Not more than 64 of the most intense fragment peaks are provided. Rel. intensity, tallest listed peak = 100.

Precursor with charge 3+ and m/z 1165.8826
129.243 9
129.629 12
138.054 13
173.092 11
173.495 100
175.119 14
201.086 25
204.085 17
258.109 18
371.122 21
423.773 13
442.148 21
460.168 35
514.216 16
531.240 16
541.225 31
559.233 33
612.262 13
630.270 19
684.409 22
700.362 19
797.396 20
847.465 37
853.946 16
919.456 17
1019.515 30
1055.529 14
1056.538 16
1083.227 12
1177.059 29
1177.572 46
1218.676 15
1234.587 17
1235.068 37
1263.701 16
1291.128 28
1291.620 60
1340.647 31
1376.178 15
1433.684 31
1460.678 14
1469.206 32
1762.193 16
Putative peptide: AEGSDVAN[+0.9840]AVLDGADC[+57.0215]IMLSGETAKGDYPLEAVR [weak]
Fragment matches:
175.119 → y1+
684.409 → y6+
847.465 → y7+
1019.515 → y9+
1055.529 → y19++
1177.059 → y22++
1234.587 → y23++
1291.128 → y24++
1340.647 → y25++
1376.178 → y26++
1433.684 → y27++
1469.206 → y28++
201.086 → b2+
258.109 → b3+
460.168 → b5+
559.233 → b6+
630.270 → b7+
1460.678 → y28-NH3++
442.148 → b5-H2O+
541.225 → b6-H2O+
612.262 → b7-H2O+
173.092 → a2+
531.240 → a6+
1291.620 → y24++ iso1

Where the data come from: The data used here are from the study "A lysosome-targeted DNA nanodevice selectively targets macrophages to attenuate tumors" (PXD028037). This one is from Mus musculus. The digest was prepared with trypsin. For these measurements the instrument was Orbitrap Fusion Lumos and fragmentation was done by HCD.